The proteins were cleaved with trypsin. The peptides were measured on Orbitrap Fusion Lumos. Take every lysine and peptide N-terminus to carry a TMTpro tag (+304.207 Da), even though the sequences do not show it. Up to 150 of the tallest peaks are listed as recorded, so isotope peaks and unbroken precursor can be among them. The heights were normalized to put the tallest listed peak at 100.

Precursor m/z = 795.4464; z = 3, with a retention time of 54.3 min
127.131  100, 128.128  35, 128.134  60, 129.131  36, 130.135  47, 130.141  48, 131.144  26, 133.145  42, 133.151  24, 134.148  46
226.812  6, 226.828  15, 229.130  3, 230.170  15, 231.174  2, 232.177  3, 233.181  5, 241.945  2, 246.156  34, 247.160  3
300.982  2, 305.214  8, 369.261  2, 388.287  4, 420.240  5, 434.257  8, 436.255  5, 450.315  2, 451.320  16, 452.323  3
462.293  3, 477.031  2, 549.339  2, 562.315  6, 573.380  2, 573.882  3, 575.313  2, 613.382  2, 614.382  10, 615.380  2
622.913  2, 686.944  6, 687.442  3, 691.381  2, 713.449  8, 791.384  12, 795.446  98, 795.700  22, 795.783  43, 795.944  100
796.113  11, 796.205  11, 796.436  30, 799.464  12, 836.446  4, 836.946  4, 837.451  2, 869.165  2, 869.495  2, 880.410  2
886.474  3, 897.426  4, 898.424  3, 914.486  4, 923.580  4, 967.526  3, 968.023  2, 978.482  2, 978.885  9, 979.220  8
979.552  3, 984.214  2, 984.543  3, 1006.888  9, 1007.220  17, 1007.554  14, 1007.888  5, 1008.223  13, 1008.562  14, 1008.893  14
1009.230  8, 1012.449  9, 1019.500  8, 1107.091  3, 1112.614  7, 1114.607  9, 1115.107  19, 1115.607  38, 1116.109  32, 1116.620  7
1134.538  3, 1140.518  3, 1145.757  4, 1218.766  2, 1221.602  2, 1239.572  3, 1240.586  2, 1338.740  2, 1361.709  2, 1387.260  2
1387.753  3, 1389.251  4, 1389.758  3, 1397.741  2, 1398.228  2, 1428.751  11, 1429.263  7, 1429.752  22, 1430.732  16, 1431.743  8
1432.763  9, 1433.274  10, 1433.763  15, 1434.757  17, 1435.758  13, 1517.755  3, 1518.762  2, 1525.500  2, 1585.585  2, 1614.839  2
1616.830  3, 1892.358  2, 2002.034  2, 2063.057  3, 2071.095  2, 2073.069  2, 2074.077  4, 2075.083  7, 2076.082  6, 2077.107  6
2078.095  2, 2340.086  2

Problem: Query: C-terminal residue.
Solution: The residue is lysine (K).

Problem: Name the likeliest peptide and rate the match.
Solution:
1. EQYGDDQVKVYK (confidence 0.99)

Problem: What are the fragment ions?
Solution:
127.131 → reporter ion
795.446 → parent^3
128.134 → reporter ion
130.141 → reporter ion
130.135 → reporter ion
134.148 → reporter ion
795.783 → parent^3 iso1
133.145 → reporter ion
129.131 → reporter ion
128.128 → reporter ion
131.144 → reporter ion
133.151 → reporter ion
451.320 → y1
796.113 → parent^3 iso2
614.382 → y2
1012.449 → b6
305.214 → intact tag
434.257 → b1
713.449 → y3
562.315 → b2
686.944 → y6^2
897.426 → b5
836.946 → b9^2 iso1
836.446 → b9^2
1145.757 → y4
1239.572 → b8
452.323 → y1 iso1
898.424 → b5 iso1
1140.518 → b7
687.442 → y6^2 iso1
615.380 → y2 iso1
622.913 → y5^2
1240.586 → b8 iso1
837.451 → b9^2 iso2
573.380 → y4^2

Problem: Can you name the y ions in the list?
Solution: y1, y2, y3, y4, y5 and y6.

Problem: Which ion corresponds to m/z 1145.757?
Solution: m/z 1145.757 = y4; the last 4 residues (KVYK), charge 1+.

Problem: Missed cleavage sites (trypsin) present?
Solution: It contains 1, located after K9.